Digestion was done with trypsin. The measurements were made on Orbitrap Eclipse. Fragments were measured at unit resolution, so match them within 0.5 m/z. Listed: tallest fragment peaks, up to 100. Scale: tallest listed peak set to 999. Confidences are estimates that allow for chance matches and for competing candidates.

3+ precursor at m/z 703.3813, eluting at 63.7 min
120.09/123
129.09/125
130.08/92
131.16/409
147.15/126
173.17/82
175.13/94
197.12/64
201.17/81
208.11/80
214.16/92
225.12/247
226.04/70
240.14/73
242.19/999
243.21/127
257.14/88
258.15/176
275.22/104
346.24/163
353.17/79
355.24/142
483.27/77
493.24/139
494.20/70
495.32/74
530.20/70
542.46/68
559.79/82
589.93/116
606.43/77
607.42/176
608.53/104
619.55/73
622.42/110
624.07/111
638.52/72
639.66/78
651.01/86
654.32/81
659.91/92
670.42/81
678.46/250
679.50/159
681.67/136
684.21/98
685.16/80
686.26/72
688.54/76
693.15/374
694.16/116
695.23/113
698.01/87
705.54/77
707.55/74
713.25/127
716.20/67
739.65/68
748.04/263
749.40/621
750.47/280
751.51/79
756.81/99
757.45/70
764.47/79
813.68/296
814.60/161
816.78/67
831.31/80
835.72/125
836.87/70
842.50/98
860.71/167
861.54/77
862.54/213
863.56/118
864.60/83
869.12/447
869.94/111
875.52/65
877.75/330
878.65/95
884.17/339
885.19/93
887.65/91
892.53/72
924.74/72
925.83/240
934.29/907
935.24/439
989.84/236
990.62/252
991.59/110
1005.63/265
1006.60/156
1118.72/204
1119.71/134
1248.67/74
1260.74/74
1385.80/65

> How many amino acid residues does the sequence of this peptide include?
Residues: 18.

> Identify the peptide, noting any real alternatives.
LQIQLQHEQQLAANFAQK, 99%

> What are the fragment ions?
242.19 → b2+
934.29 → y16++
749.40 → y7+
693.15 → y12++
877.75 → y15++
813.68 → y14++
750.47 → y7+ iso1
990.62 → y9+ or b8+
678.46 → y6+
862.54 → y8+
1118.72 → y10+ or b9+
607.42 → y5+
346.24 → y3+
355.24 → b3+
493.24 → y4+
147.15 → y1+
120.09 → imm. F
863.56 → y8+ iso1
624.07 → b10++
275.22 → y2+
756.81 → y13++
214.16 → a2+
559.79 → y10++ or b9++
483.27 → b4+
716.20 → b12++